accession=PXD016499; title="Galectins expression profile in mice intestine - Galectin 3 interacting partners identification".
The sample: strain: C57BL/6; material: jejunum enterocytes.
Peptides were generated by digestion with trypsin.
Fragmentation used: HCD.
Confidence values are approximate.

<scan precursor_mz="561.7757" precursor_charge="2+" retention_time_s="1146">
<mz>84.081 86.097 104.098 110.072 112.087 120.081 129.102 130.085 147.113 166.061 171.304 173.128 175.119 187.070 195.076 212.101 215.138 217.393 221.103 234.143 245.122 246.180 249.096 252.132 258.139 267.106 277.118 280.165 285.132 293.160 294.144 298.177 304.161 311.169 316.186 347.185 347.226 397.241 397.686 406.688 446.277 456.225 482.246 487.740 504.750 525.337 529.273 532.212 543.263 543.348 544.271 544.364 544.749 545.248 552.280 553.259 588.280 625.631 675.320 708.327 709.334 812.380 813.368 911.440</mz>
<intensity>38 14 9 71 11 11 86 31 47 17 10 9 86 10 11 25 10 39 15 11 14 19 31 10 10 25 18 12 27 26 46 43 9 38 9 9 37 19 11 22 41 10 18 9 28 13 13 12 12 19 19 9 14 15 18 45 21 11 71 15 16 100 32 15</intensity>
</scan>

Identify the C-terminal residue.
Arginine (R).

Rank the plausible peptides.
NPVHSHFER (0.99)

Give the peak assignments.
110.072: immonium H; 112.087: immonium R-NH3; 120.081: immonium F; 175.119: y1; 195.076: b2-NH3; 212.101: b2; 277.118: int FE; 285.132: int HF; 293.160: b3-H2O; 294.144: b3-NH3; 304.161: y2; 311.169: b3; 397.686: y6-H2O^2; 406.688: y6^2; 456.225: y7^2; 504.750: y8^2; 553.259: p-NH3^2; 588.280: y4; 675.320: y5; 812.380: y6; 911.440: y7

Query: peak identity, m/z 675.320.
Identity of m/z 675.320: y5 - the last 5 residues (SHFER), charge 1+.

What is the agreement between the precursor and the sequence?
Computed m/z 561.7756, giving +0.2 ppm error.